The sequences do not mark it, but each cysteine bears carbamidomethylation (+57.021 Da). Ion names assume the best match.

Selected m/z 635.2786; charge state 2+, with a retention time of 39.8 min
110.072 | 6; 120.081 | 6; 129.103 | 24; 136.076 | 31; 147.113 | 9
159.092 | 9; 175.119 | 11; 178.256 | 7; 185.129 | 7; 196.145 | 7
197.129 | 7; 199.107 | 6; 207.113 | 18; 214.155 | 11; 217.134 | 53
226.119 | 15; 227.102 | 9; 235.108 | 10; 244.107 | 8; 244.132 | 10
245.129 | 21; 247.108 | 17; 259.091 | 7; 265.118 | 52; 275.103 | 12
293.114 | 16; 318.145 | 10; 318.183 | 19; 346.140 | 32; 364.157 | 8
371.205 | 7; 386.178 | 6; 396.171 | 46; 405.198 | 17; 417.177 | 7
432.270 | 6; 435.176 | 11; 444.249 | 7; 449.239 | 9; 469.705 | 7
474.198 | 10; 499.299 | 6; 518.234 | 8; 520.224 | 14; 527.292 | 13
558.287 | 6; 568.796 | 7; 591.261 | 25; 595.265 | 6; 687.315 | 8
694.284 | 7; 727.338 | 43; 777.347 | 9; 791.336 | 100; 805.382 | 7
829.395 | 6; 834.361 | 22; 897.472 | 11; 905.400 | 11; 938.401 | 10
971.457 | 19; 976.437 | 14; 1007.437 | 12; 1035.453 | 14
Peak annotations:
mz,ion
265.12,a2
346.14,b3-H2O
136.08,immonium Y
591.26,y5
834.36,y7
405.20,y3
293.11,b2
976.44,y9
520.22,y4
275.10,b2-H2O
905.40,y8
474.20,b5-H2O
777.35,y6
159.09,immonium W
259.09,y2-H2O
417.18,b4-H2O
Sequence: EYAAGWADKEE at M+1
Posterior probability: 0.90
Next best: YAPFPEEM(ox)NR (confidence 0.05)
Mods: none; Elemental formula: C56H77N13O21; Monoisotopic mass: 1267.5357 Da; Backbone bonds with an ion: 7 of 10; Precursor neutral mass: 1268.543 Da (M+1 peak); Order taken from the database: E1-Y2, K9-E11
Likely co-fragmented peptide: RVDGVYDSDPEINPEAK [z=3] - y1 147.11, b3 371.21, b5 527.29, y5 558.29, b7 805.38, y8 897.47, b9 1007.44

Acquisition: Sample organism: Moorella thermoacetica ATCC 39073. Protease for the digest: trypsin. The instrument was Orbitrap Fusion Lumos, and the fragmentation method was HCD.